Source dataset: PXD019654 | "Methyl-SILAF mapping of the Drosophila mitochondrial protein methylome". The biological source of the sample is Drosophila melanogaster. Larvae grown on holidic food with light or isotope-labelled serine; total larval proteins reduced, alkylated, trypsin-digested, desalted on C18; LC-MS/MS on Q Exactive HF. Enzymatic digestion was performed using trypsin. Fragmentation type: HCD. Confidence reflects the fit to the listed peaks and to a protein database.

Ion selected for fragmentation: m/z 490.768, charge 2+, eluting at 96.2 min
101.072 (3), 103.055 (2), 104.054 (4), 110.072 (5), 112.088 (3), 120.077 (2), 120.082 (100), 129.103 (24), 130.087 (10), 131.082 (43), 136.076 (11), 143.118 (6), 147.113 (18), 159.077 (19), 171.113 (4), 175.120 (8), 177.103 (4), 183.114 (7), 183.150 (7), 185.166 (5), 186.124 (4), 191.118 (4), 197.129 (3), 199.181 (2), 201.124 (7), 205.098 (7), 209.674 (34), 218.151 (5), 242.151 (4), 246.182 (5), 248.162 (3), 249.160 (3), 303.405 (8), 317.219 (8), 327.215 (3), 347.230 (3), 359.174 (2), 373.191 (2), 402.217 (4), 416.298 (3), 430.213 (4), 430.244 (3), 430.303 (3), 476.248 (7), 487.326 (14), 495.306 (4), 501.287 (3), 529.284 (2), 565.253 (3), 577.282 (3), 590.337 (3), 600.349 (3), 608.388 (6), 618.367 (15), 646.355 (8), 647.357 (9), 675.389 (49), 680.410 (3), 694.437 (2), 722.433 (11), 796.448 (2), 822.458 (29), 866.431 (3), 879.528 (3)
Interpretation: SAFGMGLAVK, high
Mods: none
Calculated monoisotopic mass: 979.5161 Da
Bonds covered: 8 of 9
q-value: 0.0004
Source protein: SAM50-like protein CG7639 (CG7639, Q9V784)
Protein's organism: Drosophila melanogaster
Observed mass: 979.521 Da
Peak annotations: 120.08 = Imm-F, 675.39 = y7, 131.08 = a2, 822.46 = y8, 129.10 = y1-H2O, 159.08 = b2, 147.11 = y1, 618.37 = y6, 487.33 = y5, 130.09 = y1-NH3, 317.22 = y3, 205.10 = internal FG, 143.12 = internal GL-CO, 246.18 = y2, 177.10 = internal FG-CO, 171.11 = internal GL, 104.05 = Imm-M, 242.15 = internal GLA, 430.30 = y4, 359.17 = internal GMGL, 373.19 = internal MGLA